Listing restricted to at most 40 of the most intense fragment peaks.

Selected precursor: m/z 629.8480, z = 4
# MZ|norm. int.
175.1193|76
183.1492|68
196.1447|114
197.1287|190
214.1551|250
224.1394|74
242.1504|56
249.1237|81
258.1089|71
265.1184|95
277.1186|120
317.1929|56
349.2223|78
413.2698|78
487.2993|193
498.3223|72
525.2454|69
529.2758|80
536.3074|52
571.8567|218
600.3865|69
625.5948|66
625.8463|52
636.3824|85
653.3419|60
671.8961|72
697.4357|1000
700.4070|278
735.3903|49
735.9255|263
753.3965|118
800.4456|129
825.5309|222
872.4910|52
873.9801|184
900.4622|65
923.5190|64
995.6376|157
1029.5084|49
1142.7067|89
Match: QIWDKVFEAGAEFGIKPIGLAAR (secure)
Share of listed intensity explained: 88%
Cleavages seen: 16 of 22
Measured neutral mass: 2515.363 Da
Residues the ladder does not order: Q1-I2, W3-K5, G14-I15, G19-L20
Assigned peaks: 697.4357 y7; 700.4070 y14^2+; 735.9255 y15^2+; 214.1551 a2; 825.5309 y8; 571.8567 y11^2+; 487.2993 y5; 873.9801 y17^2+; 995.6376 y10; 800.4456 y16^2+; 277.1186 int FE; 753.3965 b6-NH3; 1142.7067 y11; 636.3824 y12^2+; 249.1237 int FE-CO; 529.2758 int WDKV; 413.2698 y8^2+; 349.2223 y7^2+; 175.1193 y1; 224.1394 b2-H2O; 671.8961 y13^2+; 498.3223 y10^2+; 258.1089 int EAG; 525.2454 b4-H2O; 600.3865 y6; 625.5948 parent-NH3^4+; 900.4622 b7-NH3; 923.5190 y18^2+; 653.3419 b5-H2O; 317.1929 y3; 242.1504 b2; 625.8463 parent-NH3^4+ M+1; 1029.5084 b8-NH3

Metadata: Organism(s): Maribacter sp. MAR_2009_72. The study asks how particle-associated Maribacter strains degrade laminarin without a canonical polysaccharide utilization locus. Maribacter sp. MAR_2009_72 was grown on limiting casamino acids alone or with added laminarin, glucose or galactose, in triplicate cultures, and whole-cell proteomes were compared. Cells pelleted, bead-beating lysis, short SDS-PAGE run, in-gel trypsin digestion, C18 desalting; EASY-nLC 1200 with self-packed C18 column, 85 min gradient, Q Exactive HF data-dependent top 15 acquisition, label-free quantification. Conditions of this sample: strain: MAR_2009_72 (DSM 29384); material: cells; medium: HaHa_100V with 0.3 g/L casamino acids; treatment: galactose; dose: 2 g/L; time: harvest at OD600 0.25. Protein cleavage by trypsin. Precursors were fragmented using HCD; instrument: Q Exactive HF.